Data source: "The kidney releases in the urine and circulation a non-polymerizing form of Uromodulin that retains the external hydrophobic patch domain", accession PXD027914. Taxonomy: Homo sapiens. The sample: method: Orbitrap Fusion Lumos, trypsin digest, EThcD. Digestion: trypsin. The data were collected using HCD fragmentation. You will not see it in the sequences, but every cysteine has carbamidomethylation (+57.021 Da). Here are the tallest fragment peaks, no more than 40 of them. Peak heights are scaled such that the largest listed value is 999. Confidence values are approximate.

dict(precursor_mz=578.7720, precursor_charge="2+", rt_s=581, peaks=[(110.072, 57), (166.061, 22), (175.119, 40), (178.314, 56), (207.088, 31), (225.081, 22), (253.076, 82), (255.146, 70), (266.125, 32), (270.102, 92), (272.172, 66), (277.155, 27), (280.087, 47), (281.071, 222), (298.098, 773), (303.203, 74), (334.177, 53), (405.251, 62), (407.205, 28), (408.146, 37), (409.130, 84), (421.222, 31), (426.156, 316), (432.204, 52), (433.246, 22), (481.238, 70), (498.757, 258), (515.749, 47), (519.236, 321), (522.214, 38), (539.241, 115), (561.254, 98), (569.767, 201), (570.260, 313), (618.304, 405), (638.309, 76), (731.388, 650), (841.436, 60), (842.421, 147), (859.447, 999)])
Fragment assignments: 175.119 is y1 +R; 272.172 is y2 +P; 432.204 is y3 +C; 519.236 is y4 +S; 618.304 is y5 +V; 731.388 is y6 +L; 859.447 is y7 +Q; 498.757 is y8 2+ +H; 298.098 is b2 +CH; 426.156 is b3 +Q; 539.241 is b4 +L; 638.309 is b5 +V; 255.146 is y2-NH3; 841.436 is y7-H2O; 842.421 is y7-NH3; 421.222 is y7-H2O 2+; 280.087 is b2-H2O; 408.146 is b3-H2O; 409.130 is b3-NH3; 522.214 is b4-NH3; 270.102 is a2; 569.767 is precursor-H2O 2+; 570.260 is precursor-NH3 2+; 266.125 is HQ internal; 110.072 is H immonium
Call: CHQLVSCPR - very strong
Modified residues: only the fixed ones; Elemental formula: C46H77N17O14S2; Precursor mass error: +1.5 ppm; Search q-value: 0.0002; Protein: Pro-epidermal growth factor (EGF, P01133); Protein's organism: Homo sapiens; Order not fixed by the main ion series: none